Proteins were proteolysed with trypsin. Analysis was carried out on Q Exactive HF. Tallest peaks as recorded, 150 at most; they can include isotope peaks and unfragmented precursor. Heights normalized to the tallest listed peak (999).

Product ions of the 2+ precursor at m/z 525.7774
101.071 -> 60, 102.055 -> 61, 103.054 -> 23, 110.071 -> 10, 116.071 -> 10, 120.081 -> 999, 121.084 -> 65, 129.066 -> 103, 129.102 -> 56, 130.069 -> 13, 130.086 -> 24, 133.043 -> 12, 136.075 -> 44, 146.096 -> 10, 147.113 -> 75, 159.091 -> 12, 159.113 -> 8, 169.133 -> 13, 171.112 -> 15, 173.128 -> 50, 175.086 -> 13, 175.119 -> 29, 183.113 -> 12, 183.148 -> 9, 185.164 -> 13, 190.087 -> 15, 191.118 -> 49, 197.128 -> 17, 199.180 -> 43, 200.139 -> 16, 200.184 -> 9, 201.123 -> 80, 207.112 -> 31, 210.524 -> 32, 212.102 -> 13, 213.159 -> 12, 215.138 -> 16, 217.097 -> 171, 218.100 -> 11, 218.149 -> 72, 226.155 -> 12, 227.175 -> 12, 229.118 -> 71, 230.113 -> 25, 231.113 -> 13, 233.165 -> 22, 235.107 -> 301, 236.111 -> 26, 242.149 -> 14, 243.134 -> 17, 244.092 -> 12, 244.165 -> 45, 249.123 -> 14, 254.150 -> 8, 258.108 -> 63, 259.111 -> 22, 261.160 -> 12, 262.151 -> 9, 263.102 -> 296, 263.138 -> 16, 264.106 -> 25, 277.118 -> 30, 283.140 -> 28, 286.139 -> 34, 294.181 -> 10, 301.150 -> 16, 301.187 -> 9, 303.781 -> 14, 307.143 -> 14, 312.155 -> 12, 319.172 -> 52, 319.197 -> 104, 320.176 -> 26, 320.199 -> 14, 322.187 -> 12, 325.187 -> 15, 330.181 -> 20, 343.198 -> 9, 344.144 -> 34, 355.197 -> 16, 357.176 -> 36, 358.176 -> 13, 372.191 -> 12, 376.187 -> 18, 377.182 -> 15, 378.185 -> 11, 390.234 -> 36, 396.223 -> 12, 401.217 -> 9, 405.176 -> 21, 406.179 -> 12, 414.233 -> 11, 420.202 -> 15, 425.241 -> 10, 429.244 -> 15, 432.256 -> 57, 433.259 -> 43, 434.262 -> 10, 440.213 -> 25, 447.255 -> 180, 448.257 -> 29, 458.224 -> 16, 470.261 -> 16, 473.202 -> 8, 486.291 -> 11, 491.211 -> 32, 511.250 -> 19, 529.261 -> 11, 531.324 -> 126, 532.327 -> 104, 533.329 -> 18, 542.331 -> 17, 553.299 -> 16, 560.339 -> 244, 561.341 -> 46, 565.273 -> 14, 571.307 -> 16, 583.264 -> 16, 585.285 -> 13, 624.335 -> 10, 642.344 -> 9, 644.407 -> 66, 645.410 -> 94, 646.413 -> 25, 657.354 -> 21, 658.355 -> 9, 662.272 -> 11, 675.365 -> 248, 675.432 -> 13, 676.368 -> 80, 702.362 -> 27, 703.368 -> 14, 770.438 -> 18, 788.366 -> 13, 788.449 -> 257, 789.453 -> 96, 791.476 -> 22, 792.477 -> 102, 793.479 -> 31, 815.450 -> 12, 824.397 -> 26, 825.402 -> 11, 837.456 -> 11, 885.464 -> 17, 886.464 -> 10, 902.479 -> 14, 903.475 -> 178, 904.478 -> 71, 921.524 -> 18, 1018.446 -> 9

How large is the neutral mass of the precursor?
Neutral mass: 1049.540 Da; formula: (m/z − 1.00728) × 2.

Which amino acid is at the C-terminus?
It is lysine (K).

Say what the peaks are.
- immonium F, 120.08
- immonium F+i, 121.08
- y1-H2O, 129.10
- y1-NH3, 130.09
- y1, 147.11
- LG internal, 171.11
- y2-H2O, 200.14
- y2-NH3, 201.12
- GAT-H2O internal, 212.10
- y2, 218.15
- DL internal, 229.12
- GAT internal, 230.11
- a2, 235.11
- a2+i, 236.11
- LGA internal, 242.15
- b2, 263.10
- b2+i, 264.11
- DLG internal, 286.14
- GATA internal, 301.15
- y3-H2O, 301.19
- y3, 319.20
- y3+i, 320.20
- LGAT internal, 343.20
- DLD internal, 344.14
- DLGA internal, 357.18
- DLGA internal+i, 358.18
- b3, 376.19
- y4, 390.23
- y5-H2O, 429.24
- y5, 447.26
- y5+i, 448.26
- b4-H2O, 473.20
- b4, 491.21
- y6-H2O, 542.33
- y6, 560.34
- y6+i, 561.34
- y7-H2O, 657.35
- y7-H2O+i, 658.36
- y7, 675.37
- y7+i, 676.37
- y8-H2O, 770.44
- y8, 788.45
- y8+i, 789.45
- y9-H2O, 885.46
- y9-H2O+i, 886.46
- y9, 903.48
- y9+i, 904.48

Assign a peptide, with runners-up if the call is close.
FDLDLGATAK
Confidence in the match: 99%
Could also be: none
Likely interfering peptide: GAEFIVLGSR, charge 2, m/z 524.79; its peaks: b2 129.07, y1 175.12, b3 258.11, y2 262.15, y3 319.17, b4 405.18, y4 432.26, y5 531.32, y6 644.41, y7 791.48